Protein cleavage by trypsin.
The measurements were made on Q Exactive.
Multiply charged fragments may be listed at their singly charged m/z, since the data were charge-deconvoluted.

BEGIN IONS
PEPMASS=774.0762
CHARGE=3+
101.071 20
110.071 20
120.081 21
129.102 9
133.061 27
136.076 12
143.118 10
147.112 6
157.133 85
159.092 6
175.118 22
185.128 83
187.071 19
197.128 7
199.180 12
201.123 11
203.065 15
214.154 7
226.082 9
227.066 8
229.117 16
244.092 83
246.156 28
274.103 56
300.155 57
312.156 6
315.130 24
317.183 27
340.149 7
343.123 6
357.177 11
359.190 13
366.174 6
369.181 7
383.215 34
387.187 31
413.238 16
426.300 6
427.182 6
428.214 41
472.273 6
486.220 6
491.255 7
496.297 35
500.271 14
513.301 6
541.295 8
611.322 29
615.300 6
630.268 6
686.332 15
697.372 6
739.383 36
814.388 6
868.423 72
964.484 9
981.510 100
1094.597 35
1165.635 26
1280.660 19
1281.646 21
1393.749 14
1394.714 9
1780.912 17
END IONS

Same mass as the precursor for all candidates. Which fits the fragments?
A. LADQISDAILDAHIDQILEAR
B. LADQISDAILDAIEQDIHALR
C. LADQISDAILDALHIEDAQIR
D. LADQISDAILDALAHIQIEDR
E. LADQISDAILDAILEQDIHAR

Answer: E (LADQISDAILDAILEQDIHAR). The b and y ions that match come to 12 for A, 14 for B, 13 for C, 13 for D and 19 for E.

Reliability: 99%
Interpreted peaks: immonium Q at 101.071 | immonium H at 110.071 | a(2) at 157.133 | y(1) at 175.118 | b(2) at 185.128 | internal AD at 187.071 | internal IS at 201.123 | internal SD at 203.065 | internal LD at 229.117 | internal DQ at 244.092 | y(2) at 246.156 | internal SDA at 274.103 | b(3) at 300.155 | internal ADQ at 315.130 | internal DQI at 357.177 | internal DIH at 366.174 | y(3) at 383.215 | internal ISDA at 387.187 | internal DAIL at 413.238 | b(4) at 428.214 | internal LEQD at 486.220 | y(8) 2+ at 491.255 | y(4) at 496.297 | a(5) at 513.301 | b(5) at 541.295 | y(5) at 611.322 | y(12) 2+ at 697.372 | y(6) at 739.383 | b(8) at 814.388 | y(7) at 868.423 | y(8)-NH3 at 964.484 | y(8) at 981.510 | y(9) at 1094.597 | y(10) at 1165.635 | y(11) at 1280.660 | y(12) at 1393.749